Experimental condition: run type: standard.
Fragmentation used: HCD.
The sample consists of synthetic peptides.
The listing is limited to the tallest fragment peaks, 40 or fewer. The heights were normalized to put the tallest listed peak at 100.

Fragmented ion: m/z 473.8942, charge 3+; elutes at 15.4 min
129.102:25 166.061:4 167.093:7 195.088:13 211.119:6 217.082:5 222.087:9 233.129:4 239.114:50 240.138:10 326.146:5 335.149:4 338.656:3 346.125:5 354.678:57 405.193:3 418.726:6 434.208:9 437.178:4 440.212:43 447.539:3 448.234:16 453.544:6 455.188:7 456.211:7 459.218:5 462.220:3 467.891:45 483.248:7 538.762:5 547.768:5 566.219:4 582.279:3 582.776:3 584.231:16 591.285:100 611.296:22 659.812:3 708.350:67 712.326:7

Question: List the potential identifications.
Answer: THSEEKPYLC(+57.02)R
Match confidence: 99%

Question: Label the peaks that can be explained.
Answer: 335.149 y2, 448.234 y3, 611.296 y4, 708.350 y5, 354.678 y5(2+), 418.726 y6(2+), 483.248 y7(2+), 547.768 y8(2+), 591.285 y9(2+), 659.812 y10(2+), 440.212 y10(3+), 239.114 b2, 326.146 b3, 455.188 b4, 584.231 b5, 712.326 b6, 405.193 b7(2+), 538.762 y8-18(2+), 582.279 y9-18(2+), 582.776 y9-17(2+), 437.178 b4-18, 566.219 b5-18, 211.119 a2, 467.891 precursor-18(3+), 217.082 internal SE, 346.125 internal SEE